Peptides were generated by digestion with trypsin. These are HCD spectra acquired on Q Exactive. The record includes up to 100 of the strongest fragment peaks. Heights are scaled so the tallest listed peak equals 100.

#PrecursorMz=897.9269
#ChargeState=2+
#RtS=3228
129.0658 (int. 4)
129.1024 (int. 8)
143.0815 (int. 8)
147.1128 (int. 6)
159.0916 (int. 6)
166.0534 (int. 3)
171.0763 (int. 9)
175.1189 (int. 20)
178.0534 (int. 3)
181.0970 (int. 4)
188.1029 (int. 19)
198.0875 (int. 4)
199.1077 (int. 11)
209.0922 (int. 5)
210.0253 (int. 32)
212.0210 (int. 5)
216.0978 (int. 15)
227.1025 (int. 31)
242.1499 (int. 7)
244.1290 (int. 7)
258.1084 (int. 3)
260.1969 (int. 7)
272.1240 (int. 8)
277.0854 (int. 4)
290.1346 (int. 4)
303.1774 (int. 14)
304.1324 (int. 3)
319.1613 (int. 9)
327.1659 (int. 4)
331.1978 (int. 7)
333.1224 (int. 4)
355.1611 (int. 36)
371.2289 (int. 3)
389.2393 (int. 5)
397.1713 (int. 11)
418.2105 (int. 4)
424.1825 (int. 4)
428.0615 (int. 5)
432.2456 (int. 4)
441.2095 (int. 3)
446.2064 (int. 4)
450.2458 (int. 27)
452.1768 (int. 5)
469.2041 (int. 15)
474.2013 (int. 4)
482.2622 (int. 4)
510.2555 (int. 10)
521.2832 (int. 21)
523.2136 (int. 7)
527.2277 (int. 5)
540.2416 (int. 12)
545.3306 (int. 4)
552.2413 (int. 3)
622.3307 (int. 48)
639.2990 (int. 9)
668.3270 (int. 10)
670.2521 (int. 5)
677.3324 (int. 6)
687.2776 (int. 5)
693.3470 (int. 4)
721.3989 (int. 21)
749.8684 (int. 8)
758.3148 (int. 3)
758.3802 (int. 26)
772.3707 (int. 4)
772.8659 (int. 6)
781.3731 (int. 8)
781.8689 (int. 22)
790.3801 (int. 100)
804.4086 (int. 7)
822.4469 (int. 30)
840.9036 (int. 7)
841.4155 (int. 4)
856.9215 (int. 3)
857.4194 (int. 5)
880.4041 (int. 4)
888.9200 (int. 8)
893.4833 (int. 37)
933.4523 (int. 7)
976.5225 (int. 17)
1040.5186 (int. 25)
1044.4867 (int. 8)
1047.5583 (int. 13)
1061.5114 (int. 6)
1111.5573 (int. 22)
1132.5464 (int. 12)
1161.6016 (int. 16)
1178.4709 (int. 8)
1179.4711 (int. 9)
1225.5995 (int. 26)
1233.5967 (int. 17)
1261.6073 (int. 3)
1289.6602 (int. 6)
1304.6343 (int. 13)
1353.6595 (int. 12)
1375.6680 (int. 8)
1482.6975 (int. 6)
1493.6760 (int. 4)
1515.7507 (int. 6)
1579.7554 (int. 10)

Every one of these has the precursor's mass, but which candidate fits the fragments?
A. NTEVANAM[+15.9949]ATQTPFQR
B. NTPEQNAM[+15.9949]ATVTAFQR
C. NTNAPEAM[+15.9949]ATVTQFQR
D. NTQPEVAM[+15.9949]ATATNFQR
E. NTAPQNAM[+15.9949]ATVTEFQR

Option B: NTPEQNAM[+15.9949]ATVTAFQR.

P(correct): 99%
Annotation: 175.1189: y1; 181.0970: internal-TP-H2O; 188.1029: a2; 198.0875: b2-H2O; 199.1077: internal-TP; 209.0922: internal-PE-H2O; 216.0978: b2; 227.1025: internal-PE; 258.1084: internal-EQ; 303.1774: y2; 333.1224: internal-NAM[+15.9949]; 355.1611: internal-PEQ; 424.1825: b4-H2O; 450.2458: y3; 469.2041: internal-PEQN; 521.2832: y4; 540.2416: internal-PEQNA; 552.2413: b5-H2O; 622.3307: y5; 668.3270: y12-H2O^2; 677.3324: y12^2; 687.2776: internal-PEQNAM[+15.9949]; 721.3989: y6; 758.3802: y14-CH4SO^2; 781.3731: y14-H2O^2; 781.8689: y14-NH3^2; 790.3801: y14^2; 822.4469: y7; 840.9036: y15^2; 888.9200: parent-H2O^2; 893.4833: y8; 976.5225: y9-CH4SO; 1040.5186: y9; 1047.5583: y10-CH4SO; 1111.5573: y10; 1161.6016: y11-CH4SO; 1225.5995: y11; 1289.6602: y12-CH4SO; 1353.6595: y12; 1482.6975: y13; 1515.7507: y14-CH4SO; 1579.7554: y14